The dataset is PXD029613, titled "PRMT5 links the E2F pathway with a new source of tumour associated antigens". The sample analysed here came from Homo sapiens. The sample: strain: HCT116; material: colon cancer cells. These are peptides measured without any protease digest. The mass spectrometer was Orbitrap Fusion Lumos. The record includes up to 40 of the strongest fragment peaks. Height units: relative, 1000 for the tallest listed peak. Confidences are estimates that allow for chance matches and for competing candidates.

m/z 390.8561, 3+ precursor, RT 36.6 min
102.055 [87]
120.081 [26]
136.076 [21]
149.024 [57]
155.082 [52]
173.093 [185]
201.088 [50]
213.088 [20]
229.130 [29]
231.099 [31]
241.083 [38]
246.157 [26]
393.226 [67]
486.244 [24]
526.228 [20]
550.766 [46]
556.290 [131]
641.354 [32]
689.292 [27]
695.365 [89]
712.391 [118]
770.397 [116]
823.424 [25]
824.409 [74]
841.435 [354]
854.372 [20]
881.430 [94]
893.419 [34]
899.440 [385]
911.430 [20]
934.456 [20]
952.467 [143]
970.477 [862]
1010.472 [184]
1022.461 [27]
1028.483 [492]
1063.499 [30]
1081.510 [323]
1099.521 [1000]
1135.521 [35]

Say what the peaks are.
246.157 [y2 +RA]; 393.226 [y3 +F]; 556.290 [y4 +Y]; 712.391 [y5 +R]; 841.435 [y6 +E]; 970.477 [y7 +E]; 1099.521 [y8 +E]; 201.088 [b2 +AE]; 1081.510 [b8]; 229.130 [y2-NH3]; 695.365 [y5-NH3]; 823.424 [y6-H2O]; 824.409 [y6-NH3]; 952.467 [y7-H2O]; 1063.499 [b8-H2O]; 173.093 [a2]; 102.055 [immonium E]; 120.081 [immonium F]; 136.076 [immonium Y]

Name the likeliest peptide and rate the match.
- AEEERYFRA [near certain]

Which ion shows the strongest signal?
The ion at m/z 1099.521 is y8, corresponding to the last 8 residues (EEERYFRA), charge 1+.